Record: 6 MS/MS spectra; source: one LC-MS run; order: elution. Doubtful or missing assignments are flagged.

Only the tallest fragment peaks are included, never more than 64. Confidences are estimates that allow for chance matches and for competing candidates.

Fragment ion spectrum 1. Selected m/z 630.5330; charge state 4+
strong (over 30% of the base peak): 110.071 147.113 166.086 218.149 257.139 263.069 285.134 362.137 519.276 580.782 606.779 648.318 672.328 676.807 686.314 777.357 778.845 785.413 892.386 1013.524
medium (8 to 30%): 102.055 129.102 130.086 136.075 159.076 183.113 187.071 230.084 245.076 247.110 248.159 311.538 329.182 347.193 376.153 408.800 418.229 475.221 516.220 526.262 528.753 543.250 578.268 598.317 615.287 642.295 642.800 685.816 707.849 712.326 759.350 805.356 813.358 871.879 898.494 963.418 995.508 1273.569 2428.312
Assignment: HFSSGVQFGHAGASAN(deam)ADEETAEAK, probability 0.95
Theoretical neutral mass: 2518.0997 Da
Precursor mass error: +1.3 ppm
Intensity explained: 57%
Source protein: ATP-citrate synthase (ATP-citrate (Pro-S-)-lyase) (NAMH_0714, B9L917)
Stretches of unproven order: H1-F2, S3-G5, Q7-A11, A15-N16
Fragment ions: 102.055 imm(E), 110.071 imm(H), 129.102 y1-H2O+, 130.086 y1-NH3+, 147.113 y1+, 159.076 internal AS, 187.071 internal AN(deam), 218.149 y2+, 245.076 internal DE, 257.139 a2+, 285.134 b2+, 329.182 y3-H2O+, 347.193 y3+, 418.229 y4+, 516.220 b5+, 519.276 y5+, 543.250 b17+++, 578.268 b11++, 606.779 b12++, 615.287 b6+, 642.295 b13++, 642.800 b13++ 13C, 648.318 y6+, 676.807 b14-H2O++, 685.816 b14++, 712.326 b15-H2O++, 759.350 y7-H2O+, 777.357 y7+, 778.845 b16++, 805.356 b17-H2O++, 871.879 b18++, 892.386 y8+, 963.418 y9+

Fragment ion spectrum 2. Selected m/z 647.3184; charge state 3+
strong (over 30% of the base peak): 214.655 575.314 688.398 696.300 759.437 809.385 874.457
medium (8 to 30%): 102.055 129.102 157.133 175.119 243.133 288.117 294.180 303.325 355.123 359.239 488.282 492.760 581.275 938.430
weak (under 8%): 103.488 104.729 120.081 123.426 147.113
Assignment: KM(ox)YAADIEQDAISE(me)AVR, probability 0.65
Fragment ions: 102.055 imm(E), 175.119 y1+, 243.133 internal IE, 488.282 y4+, 492.760 y9-H2O++, 575.314 y5+, 581.275 b5+, 688.398 y6+, 696.300 b6+, 759.437 y7+, 809.385 b7+, 874.457 y8+, 938.430 b8+

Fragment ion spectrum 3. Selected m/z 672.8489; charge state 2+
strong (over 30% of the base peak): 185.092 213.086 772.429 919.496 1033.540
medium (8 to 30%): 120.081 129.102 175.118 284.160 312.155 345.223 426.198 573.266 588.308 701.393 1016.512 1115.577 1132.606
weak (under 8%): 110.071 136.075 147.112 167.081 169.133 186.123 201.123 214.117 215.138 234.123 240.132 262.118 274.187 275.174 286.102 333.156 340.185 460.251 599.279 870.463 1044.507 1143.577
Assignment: (+26)-DAVNFAIQDAVR, probability 0.90
Theoretical neutral mass: 1343.6834 Da
Precursor mass error: -0.1 ppm
Intensity explained: 89%
Source protein: Extracellular solute-binding protein, family 3 (NAMH_0588, B9L8P6)
Stretches of unproven order: D1-A2
Fragment ions: 120.081 imm(F), 175.118 y1+, 185.092 a2+, 186.123 internal VN-CO, 213.086 b2+, 214.117 internal VN, 234.123 internal NF-CO, 262.118 internal NF, 274.187 y2+, 284.160 a3+, 312.155 b3+, 333.156 internal NFA, 345.223 y3+, 426.198 b4+, 460.251 y4+, 573.266 b5+, 588.308 y5+, 701.393 y6+, 772.429 y7+, 919.496 y8+, 1016.512 y9-NH3+, 1033.540 y9+, 1115.577 y10-NH3+, 1132.606 y10+

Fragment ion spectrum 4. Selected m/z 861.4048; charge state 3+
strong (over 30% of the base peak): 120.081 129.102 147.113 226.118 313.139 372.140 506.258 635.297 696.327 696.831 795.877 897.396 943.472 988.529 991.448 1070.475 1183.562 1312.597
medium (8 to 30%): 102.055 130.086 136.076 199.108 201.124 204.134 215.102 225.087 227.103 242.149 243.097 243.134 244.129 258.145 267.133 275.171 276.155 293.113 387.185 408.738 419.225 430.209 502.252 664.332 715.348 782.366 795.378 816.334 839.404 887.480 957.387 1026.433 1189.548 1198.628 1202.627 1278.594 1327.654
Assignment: DKWGDIEFPTPFGM(ox)PEKSPEEK with an M+2 precursor, probability 0.90
Theoretical neutral mass: 2579.1890 Da
Intensity explained: 54%
Source protein: ATP-citrate synthase (ATP-citrate (Pro-S-)-lyase) (NAMH_0713, B9L916)
Stretches of unproven order: D1-K2, G4-I6, E7-F8, P9-T10, P11-M14, P15-S18, P19-E20
Fragment ions: 102.055 imm(E), 120.081 imm(F), 129.102 y1-H2O+, 130.086 y1-NH3+, 147.113 y1+, 199.108 internal PT, 226.118 b2-H2O+, 227.103 b2-NH3+, 243.134 internal IE, 244.129 b2+, 258.145 y2-H2O+, 276.155 y2+, 387.185 y3-H2O+, 430.209 b3+, 502.252 y4+, 635.297 b11-NH3++, 664.332 y12-CH4SO++, 696.327 y12++, 696.831 y12++ 13C, 715.348 b6+, 795.378 y14++, 795.877 y14++ 13C, 839.404 precursor-CH4SO+++, 943.472 y8+, 991.448 b8+, 1189.548 b10+, 1327.654 y12-CH4SO+

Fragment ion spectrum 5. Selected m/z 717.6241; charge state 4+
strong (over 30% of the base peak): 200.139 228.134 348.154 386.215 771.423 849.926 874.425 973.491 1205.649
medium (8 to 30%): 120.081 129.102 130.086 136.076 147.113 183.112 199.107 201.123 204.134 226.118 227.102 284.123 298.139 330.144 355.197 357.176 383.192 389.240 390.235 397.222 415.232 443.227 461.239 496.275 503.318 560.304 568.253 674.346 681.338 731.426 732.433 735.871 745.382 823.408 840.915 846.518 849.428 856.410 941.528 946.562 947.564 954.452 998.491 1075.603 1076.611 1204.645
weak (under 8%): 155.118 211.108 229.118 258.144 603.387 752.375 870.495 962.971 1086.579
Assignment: DIAMHIAAMKPQYLNPEAVPADVIEK with an M+3 precursor, probability 0.90; else DIAMHIAAMKPQYLN(deam)PEAVPADVIEK with an M+2 precursor, probability 0.05
Deamidation and a 13C precursor both add about 1 Da.
Theoretical neutral mass: 2863.4612 Da
Intensity explained: 41%
Source protein: Elongation factor Ts (tsf, B9L8B2)
Stretches of unproven order: D1-I2, A3-H5, K10-Y13, L14-N15, P16-E17, P20-V23, I24-E25
Fragment ions for the leading candidate: 129.102 y1-H2O+, 130.086 y1-NH3+, 136.076 imm(Y), 147.113 y1+, 201.123 a2+, 211.108 b2-H2O+, 229.118 b2+, 258.144 y2-H2O+, 284.123 internal PAD, 298.139 internal PEA, 383.192 internal VPAD, 386.215 y7++, 389.240 y3+, 496.275 internal PADVI, 568.253 b5+, 681.338 b6+, 735.871 b13++, 752.375 b7+, 771.423 y7+, 823.408 b8+, 840.915 b15-NH3++, 849.428 b15++, 849.926 b15++ 13C, 870.495 y8+, 941.528 y9+, 954.452 b9+

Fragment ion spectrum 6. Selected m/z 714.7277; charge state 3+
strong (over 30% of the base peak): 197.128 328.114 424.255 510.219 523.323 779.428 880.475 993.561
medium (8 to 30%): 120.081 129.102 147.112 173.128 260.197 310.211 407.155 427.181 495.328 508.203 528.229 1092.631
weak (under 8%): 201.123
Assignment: (+26)-LGLNVPDDVTVLTYQDIIK, probability 0.90
Theoretical neutral mass: 2141.1620 Da
Precursor mass error: -0.3 ppm
Intensity explained: 90%
Source protein: DNA-directed RNA polymerase subunit beta (rpoB, B9L7J6)
Stretches of unproven order: L1-G2, P6-T10, Y14-I17
Fragment ions: 129.102 y1-H2O+, 147.112 y1+, 173.128 internal VT-CO, 197.128 b2+, 201.123 internal VT, 260.197 y2+, 310.211 b3+, 328.114 internal PDD, 407.155 internal YQD, 424.255 b4+, 427.181 internal VPDD, 495.328 a5+, 508.203 internal TYQD, 523.323 b5+, 528.229 internal PDDVT, 779.428 y6+, 880.475 y7+, 993.561 y8+, 1092.631 y9+

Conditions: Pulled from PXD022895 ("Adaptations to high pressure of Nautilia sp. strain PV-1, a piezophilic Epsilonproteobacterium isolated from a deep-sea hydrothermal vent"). Organism(s): Nautilia sp. PV-1. The study examines how hydrostatic pressure affects protein expression in a piezophilic, thermophilic, chemolithoautotrophic deep-sea vent bacterium. Cells were grown in a high-pressure continuous culture at high pressure (20 MPa) and low pressure, and in low-pressure batch culture, and compared by label-free spectral-counting proteomics with two biological and two technical replicates. Sample details: strain: PV-1; material: cells; genome: NZ_CP026530. Proteins were cut into peptides with trypsin. The instrument in this experiment was Q Exactive HF.